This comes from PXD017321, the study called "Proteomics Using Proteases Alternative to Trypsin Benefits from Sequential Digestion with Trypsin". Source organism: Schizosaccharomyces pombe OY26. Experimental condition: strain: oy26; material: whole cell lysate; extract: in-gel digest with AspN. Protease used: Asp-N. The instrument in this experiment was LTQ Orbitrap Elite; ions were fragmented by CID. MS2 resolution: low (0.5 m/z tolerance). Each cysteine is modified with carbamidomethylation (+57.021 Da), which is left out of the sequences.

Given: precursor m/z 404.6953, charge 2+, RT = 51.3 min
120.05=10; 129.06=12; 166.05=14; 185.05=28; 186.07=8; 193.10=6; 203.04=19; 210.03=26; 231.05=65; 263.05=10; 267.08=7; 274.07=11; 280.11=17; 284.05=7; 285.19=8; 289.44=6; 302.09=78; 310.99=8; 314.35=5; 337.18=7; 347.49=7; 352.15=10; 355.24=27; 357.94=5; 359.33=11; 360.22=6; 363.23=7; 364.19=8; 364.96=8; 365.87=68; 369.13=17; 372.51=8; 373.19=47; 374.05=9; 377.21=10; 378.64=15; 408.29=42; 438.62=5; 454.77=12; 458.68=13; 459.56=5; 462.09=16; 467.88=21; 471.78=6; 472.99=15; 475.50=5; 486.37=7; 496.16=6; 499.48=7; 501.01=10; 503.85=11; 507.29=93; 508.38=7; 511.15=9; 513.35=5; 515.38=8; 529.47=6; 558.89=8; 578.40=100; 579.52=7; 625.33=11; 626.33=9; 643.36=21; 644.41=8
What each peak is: 166.05 (y1); 280.11 (y2); 408.29 (y3); 507.29 (y4); 578.40 (y5); 231.05 (b2); 302.09 (b3); 643.36 (b6); 263.05 (y2-NH3); 284.05 (b3-H2O); 511.15 (b5-H2O); 625.33 (b6-H2O); 203.04 (a2); 274.07 (a3); 120.05 (immonium F); 508.38 (y4 iso1); 579.52 (y5 iso1); 644.41 (b6 iso1)
Sequence: DDAVKNF
Confidence in the match: 99%
Close rivals: none in contention
Modified residues: none | Calculated mass: 807.3763 Da | Precursor mass error: -0.3 ppm | Cleavages seen: 5 of 6 | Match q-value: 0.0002 | Source protein: Probable mitochondrial import receptor subunit tom70 (tom70, O14217) | Location: 500-506 | Precursor neutral mass: 807.376 Da | Order not shown by the fragments: none